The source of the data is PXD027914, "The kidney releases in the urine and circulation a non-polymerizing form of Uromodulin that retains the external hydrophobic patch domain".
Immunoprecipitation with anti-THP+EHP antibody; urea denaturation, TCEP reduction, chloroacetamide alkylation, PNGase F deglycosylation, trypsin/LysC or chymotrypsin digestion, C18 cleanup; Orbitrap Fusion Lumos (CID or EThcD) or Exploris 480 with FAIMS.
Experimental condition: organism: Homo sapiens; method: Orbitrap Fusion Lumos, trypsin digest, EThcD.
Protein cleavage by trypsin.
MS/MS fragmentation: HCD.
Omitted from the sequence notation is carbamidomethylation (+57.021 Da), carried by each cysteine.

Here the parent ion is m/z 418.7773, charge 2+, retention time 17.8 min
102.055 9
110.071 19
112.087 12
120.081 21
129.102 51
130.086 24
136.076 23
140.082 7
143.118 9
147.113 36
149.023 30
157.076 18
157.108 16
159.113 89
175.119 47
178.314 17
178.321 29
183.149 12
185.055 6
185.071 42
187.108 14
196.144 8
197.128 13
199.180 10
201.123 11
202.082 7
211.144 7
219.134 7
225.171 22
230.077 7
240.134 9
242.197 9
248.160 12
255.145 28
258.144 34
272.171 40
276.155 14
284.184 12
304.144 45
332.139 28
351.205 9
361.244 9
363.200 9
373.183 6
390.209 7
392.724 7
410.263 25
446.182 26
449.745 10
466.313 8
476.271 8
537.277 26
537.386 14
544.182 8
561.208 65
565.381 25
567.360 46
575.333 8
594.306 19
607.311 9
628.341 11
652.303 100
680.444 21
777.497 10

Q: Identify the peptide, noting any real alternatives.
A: RIPVVPR
Match confidence: confident, 99%

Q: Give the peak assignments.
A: 175.119 = y1 | 272.171 = y2 | 567.360 = y5 | 284.184 = y5^2 | 680.444 = y6 | 466.313 = b4 | 565.381 = b5 | 157.108 = y1-18 | 255.145 = y2-17 | 242.197 = a2 | 537.386 = a5 | 410.263 = p-17^2 | 112.087 = immonium R-17

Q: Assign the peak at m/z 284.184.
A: Ion y5^2 is the peak at m/z 284.184: the last 5 residues (PVVPR), charge 2+.